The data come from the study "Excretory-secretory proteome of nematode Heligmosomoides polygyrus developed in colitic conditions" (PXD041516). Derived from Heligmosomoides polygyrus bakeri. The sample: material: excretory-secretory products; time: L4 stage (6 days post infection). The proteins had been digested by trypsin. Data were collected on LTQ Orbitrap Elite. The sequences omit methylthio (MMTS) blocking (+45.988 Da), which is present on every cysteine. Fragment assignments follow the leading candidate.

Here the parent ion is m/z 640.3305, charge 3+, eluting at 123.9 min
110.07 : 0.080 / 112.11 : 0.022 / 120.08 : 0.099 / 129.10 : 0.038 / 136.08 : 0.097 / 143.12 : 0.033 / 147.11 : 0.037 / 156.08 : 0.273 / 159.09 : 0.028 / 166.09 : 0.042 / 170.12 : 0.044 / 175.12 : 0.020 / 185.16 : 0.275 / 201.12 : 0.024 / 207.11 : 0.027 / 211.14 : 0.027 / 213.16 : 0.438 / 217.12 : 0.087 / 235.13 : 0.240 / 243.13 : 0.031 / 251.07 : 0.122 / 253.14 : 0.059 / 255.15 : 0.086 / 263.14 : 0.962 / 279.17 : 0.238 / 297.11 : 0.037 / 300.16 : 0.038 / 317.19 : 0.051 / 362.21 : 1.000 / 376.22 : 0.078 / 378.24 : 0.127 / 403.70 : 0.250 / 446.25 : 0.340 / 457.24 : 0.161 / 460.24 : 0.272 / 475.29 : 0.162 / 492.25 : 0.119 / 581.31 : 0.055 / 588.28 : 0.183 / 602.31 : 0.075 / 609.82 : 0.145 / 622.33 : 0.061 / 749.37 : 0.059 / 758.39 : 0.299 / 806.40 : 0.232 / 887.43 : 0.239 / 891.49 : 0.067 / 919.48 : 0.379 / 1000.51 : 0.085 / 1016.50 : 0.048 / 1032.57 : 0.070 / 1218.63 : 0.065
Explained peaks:
y1+ +H: 156.08
y2+ +V: 255.15
y4+ +TT: 457.24
y5+ +M: 588.28
y7+ +GL: 758.39
y8+ +E: 887.43
y9+ +I: 1000.51
b5+: 602.31
b6+ +F: 749.37
b7+ +G: 806.40
b7++: 403.70
b8+ +I: 919.48
b8++: 460.24
b9+ +I: 1032.57
b10++ +E: 581.31
b11+ +G: 1218.63
b11++: 609.82
a2+: 185.16
a8+: 891.49
internal TV: 201.12
internal IE: 243.13
internal IEG: 300.16
imm(H): 110.07
imm(F): 120.08
Potential peptides:
#1 VIHDHFGIIEGLMTTVH, 0.99
Elemental formula: C87H135N23O24S | Calculated monoisotopic mass: 1917.9771 Da | Explained intensity: 44% | Backbone bonds with an ion: 11 of 16 | Protein: Glyceraldehyde-3-phosphate dehydrogenase (HPBE_LOCUS4042, A0A3P7XJP6) | Residues: 169-185 | Species: Heligmosomoides polygyrus | Measured neutral mass: 1917.970 Da | Order not shown by the fragments: V1-H5